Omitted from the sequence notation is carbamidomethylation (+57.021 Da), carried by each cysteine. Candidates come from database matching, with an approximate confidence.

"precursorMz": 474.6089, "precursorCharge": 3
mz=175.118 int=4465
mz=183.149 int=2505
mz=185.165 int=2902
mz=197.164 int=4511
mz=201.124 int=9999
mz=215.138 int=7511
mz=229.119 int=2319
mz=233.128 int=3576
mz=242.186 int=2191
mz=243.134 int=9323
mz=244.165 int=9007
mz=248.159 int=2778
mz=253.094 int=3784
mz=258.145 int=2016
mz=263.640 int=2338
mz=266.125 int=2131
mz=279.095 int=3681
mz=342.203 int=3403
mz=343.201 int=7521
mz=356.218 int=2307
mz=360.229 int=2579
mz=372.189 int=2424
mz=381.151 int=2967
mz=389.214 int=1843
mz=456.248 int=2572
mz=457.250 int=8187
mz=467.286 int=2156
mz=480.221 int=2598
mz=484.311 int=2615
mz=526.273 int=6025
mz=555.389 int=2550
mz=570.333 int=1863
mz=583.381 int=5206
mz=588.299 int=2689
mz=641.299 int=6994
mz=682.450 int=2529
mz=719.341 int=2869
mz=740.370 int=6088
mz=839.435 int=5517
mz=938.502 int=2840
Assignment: KIELVVVDHQNK
Chance of being right: 0.99
Mods: none
Molecular formula: C63H108N18O19
Error: +0.7 ppm
Intensity explained: 39%
Bond coverage: 7 of 11
Protein: ABC-type transporter, periplasmic component possible urea/short-chain amide ABC transporter up with Au (Rmet_1640, Q1LMV3)
Location: 77-88
Organism: Cupriavidus metallidurans
Measured neutral mass: 1420.805 Da
Residues the ladder does not order: K1-I2, E3-L4, Q10-K12
Peaks accounted for:
  242.186 b(2)
  263.640 y(4)++
  342.203 internal ELV
  356.218 internal IEL
  372.189 y(3)-NH3
  381.151 internal DHQ
  389.214 y(3)
  467.286 b(4)-NH3
  480.221 internal VDHQ
  484.311 b(4)
  526.273 y(4)
  555.389 a(5)
  583.381 b(5)
  641.299 y(5)
  682.450 b(6)
  740.370 y(6)
  839.435 y(7)
  938.502 y(8)

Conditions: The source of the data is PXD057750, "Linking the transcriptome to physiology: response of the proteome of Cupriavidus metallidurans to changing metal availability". Organism: Cupriavidus metallidurans CH34. The sample: medium: Tris-buffered mineral salt medium with sodium gluconate. Protease for the digest: trypsin. The instrument in this experiment was Orbitrap Exploris 480; ions were fragmented by HCD.